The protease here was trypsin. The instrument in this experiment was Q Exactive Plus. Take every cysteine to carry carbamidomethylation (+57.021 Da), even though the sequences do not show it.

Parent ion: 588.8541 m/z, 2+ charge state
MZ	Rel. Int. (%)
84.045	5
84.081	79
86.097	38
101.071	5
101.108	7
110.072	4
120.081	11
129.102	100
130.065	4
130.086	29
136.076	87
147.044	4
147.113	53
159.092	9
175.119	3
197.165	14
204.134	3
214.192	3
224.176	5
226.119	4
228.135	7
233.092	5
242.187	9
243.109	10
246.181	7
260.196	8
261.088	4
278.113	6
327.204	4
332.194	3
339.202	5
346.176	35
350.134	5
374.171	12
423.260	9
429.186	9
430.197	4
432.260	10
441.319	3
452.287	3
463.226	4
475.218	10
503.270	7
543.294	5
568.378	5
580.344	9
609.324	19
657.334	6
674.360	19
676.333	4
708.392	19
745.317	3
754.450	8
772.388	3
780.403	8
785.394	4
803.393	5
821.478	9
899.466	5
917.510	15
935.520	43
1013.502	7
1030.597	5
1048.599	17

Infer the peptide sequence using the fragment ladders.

Charge 2+ and m/z 588.8541 put the neutral mass of the precursor at 1175.694 Da.

y fragments, read from the C-terminus, starting with one water and one proton (19.018):
y1 147.113: +128.095 = K
y2 260.196: +113.083 = L/I
y3 423.260: +163.064 = Y
y ion 609.324: +186.064 = a gap, perhaps W, or A + D, or E + G
y ion 708.392: +99.068 = V
y ion 821.478: +113.086 = L/I
y ion 935.520: +114.042 = N
y ion 1048.599: +113.079 = L/I
Between the last y ion and the whole peptide (MH+): 128.10 = K

b ions in order from the N-terminus, measured from a proton (1.007):
b2 242.187: +241.180 = a gap, perhaps K + L/I
b ion 568.378: +326.191 = a stretch of undetermined residues
b ion 754.450: +186.072 = a gap, perhaps W, or A + D, or E + G
b ion 917.510: +163.060 = Y
b ion 1030.597: +113.087 = L/I
The whole peptide (MH+ - H2O) lies 128.09 above the last b ion, matching K

The steps fix KLNLV<186.072>YLK, where a mass stands for residues that they leave open. Read L as L or I.

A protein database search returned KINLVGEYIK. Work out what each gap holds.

GE accounts for the 186.072 gap (calc. 186.064).
Total: 1175.691 Da calculated, 1175.694 Da from the precursor.

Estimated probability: 0.99
Labelled peaks:
84.045,immonium E-H2O
84.081,immonium K-NH3
86.097,immonium L/I
101.108,a(1)
129.102,y(1)-H2O
130.086,y(1)-NH3
136.076,immonium Y
147.113,y(1)
214.192,a(2)
224.176,b(2)-H2O
228.135,int(IN)
242.187,b(2)
260.196,y(2)
327.204,int(NLV)
339.202,b(3)-NH3
350.134,int(GEY)
423.260,y(3)
452.287,b(4)-NH3
568.378,b(5)
580.344,prec-NH3^2+
609.324,y(5)
708.392,y(6)
754.450,b(7)
821.478,y(7)
917.510,b(8)
935.520,y(8)
1030.597,b(9)
1048.599,y(9)